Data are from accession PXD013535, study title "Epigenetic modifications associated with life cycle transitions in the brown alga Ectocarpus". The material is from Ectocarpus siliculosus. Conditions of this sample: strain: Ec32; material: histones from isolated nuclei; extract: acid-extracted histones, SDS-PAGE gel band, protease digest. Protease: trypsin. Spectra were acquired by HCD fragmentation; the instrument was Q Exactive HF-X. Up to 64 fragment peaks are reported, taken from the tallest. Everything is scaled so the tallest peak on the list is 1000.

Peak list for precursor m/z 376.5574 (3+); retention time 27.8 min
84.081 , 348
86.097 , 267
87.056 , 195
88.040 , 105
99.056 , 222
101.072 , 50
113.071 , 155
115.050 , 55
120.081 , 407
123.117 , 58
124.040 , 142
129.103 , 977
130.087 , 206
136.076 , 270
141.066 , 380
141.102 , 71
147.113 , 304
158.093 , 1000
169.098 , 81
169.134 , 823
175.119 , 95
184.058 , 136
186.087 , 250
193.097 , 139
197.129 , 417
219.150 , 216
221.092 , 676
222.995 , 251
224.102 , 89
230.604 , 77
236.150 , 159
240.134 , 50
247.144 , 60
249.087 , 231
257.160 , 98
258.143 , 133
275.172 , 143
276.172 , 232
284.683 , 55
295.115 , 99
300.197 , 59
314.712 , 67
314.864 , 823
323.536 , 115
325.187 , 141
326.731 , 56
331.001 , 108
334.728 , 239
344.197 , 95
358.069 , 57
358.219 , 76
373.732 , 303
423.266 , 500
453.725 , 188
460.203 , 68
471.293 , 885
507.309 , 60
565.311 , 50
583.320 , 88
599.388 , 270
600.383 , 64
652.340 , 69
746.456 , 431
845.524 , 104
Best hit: NAPVFKPVQK
Confidence in the match: firm
Alternatives: none found
Modified residues: none; Molecular formula: C53H86N14O13; Precursor mass error: +0.4 ppm; Intensity explained: 54%; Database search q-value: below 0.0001; From protein: Small nuclear ribonucleoprotein Sm D3 (SmD3, D7G5C0); Position in protein: 80-89; Organism: Ectocarpus siliculosus
Peak assignments: 84.081: imm K-NH3, 87.056: a1, 101.072: imm Q, 120.081: imm F, 129.103: y1-H2O, 130.087: y1-NH3, 147.113: y1, 158.093: a2, 186.087: b2, 236.150: y4^2, 257.160: y2-H2O, 258.143: y2-NH3, 275.172: y2, 300.197: y5^2, 314.864: y8^3, 325.187: PVQ internal, 344.197: PVF internal, 373.732: y6^2, 423.266: y7^2, 471.293: y4, 507.309: y9^2, 599.388: y5, 746.456: y6, 845.524: y7